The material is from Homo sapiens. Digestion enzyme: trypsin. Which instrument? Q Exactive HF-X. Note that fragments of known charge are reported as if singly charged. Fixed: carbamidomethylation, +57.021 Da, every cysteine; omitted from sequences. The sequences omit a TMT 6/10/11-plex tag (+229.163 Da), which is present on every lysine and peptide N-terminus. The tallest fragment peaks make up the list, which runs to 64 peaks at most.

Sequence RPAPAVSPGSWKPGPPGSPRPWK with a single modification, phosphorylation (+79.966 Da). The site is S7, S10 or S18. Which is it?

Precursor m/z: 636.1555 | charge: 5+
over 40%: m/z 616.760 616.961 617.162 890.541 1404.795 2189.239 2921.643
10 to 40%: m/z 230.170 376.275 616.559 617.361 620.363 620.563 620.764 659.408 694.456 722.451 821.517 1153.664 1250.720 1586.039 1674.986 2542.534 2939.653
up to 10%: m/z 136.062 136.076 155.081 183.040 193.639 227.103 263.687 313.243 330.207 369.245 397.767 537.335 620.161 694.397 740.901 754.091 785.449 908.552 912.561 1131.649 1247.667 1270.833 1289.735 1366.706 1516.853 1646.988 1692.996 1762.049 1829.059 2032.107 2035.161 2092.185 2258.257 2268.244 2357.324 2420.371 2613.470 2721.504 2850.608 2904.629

Site: S7. Peptide: RPAPAVS[Phospho]PGSWKPGPPGSPRPWK. Ion evidence (y(14) at 2035.161, y(15) at 2092.185 and y(16) at 2189.239) fits S7, not S10. The fragment evidence, y(9) at 1250.720, y(11) at 1404.795 and y(16) at 2189.239, agrees with S7 but not with S18.

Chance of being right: 95%
Peaks accounted for: 155.081 int PG, 193.639 b(1)++, 230.170 intact tag, 330.207 y(3)++, 376.275 y(1), 537.335 b(3)-NH3, 616.559 precursor-H3PO4^5, 616.760 precursor-H3PO4^5 isotope, 616.961 precursor-H3PO4^5 2nd isotope, 617.162 precursor-H3PO4^5 3rd isotope, 659.408 y(3), 694.456 a(5), 722.451 b(5), 785.449 int PGSWK, 821.517 b(6), 890.541 b(7)-H3PO4, 912.561 y(5), 1131.649 b(10)-H3PO4, 1153.664 y(8), 1250.720 y(9), 1289.735 y(10)-H2O, 1404.795 y(11), 1674.986 b(12)-H3PO4, 1762.049 y(12), 1829.059 b(14)-H3PO4, 2035.161 y(14), 2092.185 y(15), 2189.239 y(16), 2258.257 y(17)-H3PO4, 2357.324 y(18)-H3PO4, 2420.371 b(20)-H3PO4